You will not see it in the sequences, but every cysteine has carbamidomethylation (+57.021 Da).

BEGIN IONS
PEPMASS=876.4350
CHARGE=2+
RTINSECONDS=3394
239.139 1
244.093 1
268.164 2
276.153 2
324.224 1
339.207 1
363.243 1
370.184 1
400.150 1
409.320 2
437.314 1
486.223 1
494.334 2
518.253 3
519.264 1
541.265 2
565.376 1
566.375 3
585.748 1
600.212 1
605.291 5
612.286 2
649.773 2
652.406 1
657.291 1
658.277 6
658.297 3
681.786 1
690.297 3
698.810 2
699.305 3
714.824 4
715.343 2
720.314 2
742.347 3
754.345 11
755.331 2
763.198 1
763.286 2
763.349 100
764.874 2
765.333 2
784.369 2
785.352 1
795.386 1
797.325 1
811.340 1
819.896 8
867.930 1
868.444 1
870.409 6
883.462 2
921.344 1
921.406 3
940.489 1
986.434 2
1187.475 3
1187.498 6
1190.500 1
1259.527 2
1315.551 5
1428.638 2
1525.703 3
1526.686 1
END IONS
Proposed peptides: {"LLPIGASDDGAHSQNEK": "secure, 99%"}
PTMs: none
Monoisotopic mass: 1750.8486 Da
Precursor mass error: +3.9 ppm
Intensity explained: 73%
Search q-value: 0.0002
Precursor neutral mass: 1750.855 Da
Residues the ladder does not order: G10-A11, Q14-N15, E16-K17
Fragment matches:
276.153 → y2
518.253 → y4
605.291 → y5
742.347 → y6
870.409 → y8
1187.498 → y11
1315.551 → y13
658.277 → y13(2+)
1428.638 → y14
714.824 → y14(2+)
1525.703 → y15
763.349 → y15(2+)
819.896 → y16(2+)
324.224 → b3
437.314 → b4
494.334 → b5
565.376 → b6
652.406 → b7
795.386 → y7-H2O
585.748 → y11-NH3(2+)
649.773 → y13-NH3(2+)
754.345 → y15-H2O(2+)
409.320 → a4
867.930 → prec-NH3(2+)
244.093 → int. NE
268.164 → int. PIG
541.265 → int. PIGASD

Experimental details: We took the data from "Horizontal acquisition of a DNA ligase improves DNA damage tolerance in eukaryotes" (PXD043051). Origin (species): Adineta vaga. Bdelloid rotifer Adineta vaga was exposed to X-ray radiation and its soluble proteome was compared with non-irradiated animals at several times after irradiation. The aim was to find proteins induced by ionizing radiation, such as a horizontally acquired DNA ligase. The sample: material: whole animal soluble protein extract. Enzyme: trypsin. Data acquired on timsTOF Pro.